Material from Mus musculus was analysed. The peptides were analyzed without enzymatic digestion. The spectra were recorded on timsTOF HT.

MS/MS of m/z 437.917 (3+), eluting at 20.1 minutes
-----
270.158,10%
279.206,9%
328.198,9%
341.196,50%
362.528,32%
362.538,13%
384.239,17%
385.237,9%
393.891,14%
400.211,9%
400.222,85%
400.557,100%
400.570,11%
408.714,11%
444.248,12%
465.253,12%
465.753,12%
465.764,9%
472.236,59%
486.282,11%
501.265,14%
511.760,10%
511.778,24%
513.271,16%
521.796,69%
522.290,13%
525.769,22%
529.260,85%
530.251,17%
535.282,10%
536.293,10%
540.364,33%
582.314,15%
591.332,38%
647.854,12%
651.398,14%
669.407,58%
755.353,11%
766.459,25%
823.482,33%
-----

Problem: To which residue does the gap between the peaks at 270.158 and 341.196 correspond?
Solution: The peaks are 71.038 apart, matching alanine (A) with residue mass 71.037.

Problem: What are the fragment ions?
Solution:
b2	270.158
b3	341.196
b4	472.236
y8 2+	486.282
a5	501.265
y9 2+	521.796
b9-NH3 2+	525.769
b5	529.260
y4-NH3	540.364
b10-NH3 2+	582.314
y10-NH3 2+	591.332
y5-NH3	669.407
b7	755.353
y6-NH3	766.459
y7-NH3	823.482

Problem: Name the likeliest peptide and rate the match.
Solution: {"[Acetyl]-ARAMGPERRLL": "confident, 99%"}